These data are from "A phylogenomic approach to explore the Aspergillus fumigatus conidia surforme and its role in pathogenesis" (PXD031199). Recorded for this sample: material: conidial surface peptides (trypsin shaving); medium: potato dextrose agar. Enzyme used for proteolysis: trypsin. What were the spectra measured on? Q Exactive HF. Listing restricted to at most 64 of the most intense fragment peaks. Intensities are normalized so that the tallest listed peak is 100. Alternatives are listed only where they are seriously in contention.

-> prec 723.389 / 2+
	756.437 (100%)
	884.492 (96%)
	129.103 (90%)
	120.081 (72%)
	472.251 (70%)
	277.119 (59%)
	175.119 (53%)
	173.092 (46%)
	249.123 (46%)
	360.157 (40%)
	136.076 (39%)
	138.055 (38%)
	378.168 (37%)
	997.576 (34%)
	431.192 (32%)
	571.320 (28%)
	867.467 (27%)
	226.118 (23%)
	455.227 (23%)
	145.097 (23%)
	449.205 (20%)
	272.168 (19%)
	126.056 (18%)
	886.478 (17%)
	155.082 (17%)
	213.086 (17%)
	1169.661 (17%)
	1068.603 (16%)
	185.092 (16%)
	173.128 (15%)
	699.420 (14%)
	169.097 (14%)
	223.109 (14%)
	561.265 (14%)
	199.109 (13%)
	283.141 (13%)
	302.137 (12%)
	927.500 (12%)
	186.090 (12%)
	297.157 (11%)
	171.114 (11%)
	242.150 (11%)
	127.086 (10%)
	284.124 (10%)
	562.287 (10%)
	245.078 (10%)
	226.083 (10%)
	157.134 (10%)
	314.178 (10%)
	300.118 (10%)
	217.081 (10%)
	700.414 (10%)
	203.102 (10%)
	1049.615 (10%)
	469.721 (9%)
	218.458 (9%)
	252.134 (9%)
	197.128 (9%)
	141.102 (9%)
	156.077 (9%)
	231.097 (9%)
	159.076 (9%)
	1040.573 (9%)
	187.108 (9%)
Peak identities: 175.12: y1 +R; 472.25: y4 +PAE; 571.32: y5 +V; 699.42: y6 +K; 756.44: y7 +G; 884.49: y8 +Q; 997.58: y9 +I; 1068.60: y10 +A; 1169.66: y11 +T; 277.12: b2 +FE; 378.17: b3 +T; 449.21: b4 +A; 562.29: b5 +I; 455.23: y4-NH3; 867.47: y8-NH3; 360.16: b3-H2O; 431.19: b4-H2O; 249.12: a2; 141.10: int. PA-CO; 145.10: int. TA-CO; 155.08: int. TA-H2O; 169.10: int. PA; 173.09: int. TA; 197.13: int. VP; 203.10: int. ET-CO; 213.09: int. ET-H2O; 231.10: int. ET; 242.15: int. IQ; 284.12: int. ETA-H2O; 302.14: int. ETA; 120.08: imm F
Match: FETAIQGKVPAER (prob. 99%)
Modifications: none
Calculated mass: 1444.7674 Da
Intensity explained: 65%
Bond coverage: 9 of 12